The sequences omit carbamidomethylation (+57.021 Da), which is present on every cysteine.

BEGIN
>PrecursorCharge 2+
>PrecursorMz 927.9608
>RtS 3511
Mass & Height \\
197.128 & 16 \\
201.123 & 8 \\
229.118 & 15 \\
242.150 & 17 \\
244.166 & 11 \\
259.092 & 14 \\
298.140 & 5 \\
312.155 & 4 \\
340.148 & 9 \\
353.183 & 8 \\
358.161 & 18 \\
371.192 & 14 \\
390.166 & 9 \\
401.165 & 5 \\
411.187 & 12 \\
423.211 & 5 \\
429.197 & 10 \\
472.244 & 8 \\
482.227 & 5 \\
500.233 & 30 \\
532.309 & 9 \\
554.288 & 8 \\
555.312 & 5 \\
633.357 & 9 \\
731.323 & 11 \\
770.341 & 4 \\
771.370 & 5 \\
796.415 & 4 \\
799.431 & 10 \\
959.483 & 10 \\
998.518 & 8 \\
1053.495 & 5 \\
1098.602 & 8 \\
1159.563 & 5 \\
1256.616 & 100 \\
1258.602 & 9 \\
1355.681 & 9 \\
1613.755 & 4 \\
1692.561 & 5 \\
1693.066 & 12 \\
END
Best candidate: AAVEEVPAEYYTSQLGK
Match confidence: 99%
Mods: none
Molecular formula: C83H127N19O29
Error: +1.3 ppm
Explained intensity: 69%
Peak labels: 532.31 (y5+); 633.36 (y6+); 796.42 (y7+); 959.48 (y8+); 1159.56 (y10+); 1256.62 (y11+); 1355.68 (y12+); 1613.76 (y14+); 242.15 (b3+); 371.19 (b4+); 500.23 (b5+); 353.18 (b4-H2O+); 482.23 (b5-H2O+); 197.13 (internal-VP); 201.12 (internal-VE-CO); 229.12 (internal-VE); 259.09 (internal-EE); 298.14 (internal-PAE); 340.15 (internal-VEE-H2O); 358.16 (internal-VEE); 429.20 (internal-AVEE)

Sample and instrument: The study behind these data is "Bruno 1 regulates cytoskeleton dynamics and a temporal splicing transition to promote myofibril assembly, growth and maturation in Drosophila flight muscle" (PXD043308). The sample originates from Drosophila melanogaster. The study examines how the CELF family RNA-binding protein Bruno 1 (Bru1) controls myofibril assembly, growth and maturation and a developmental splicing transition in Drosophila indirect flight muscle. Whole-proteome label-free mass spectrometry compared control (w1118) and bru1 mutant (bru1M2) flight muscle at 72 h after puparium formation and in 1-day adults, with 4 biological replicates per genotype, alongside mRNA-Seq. The digestion used trypsin. Run on Q Exactive HF, fragmented with HCD.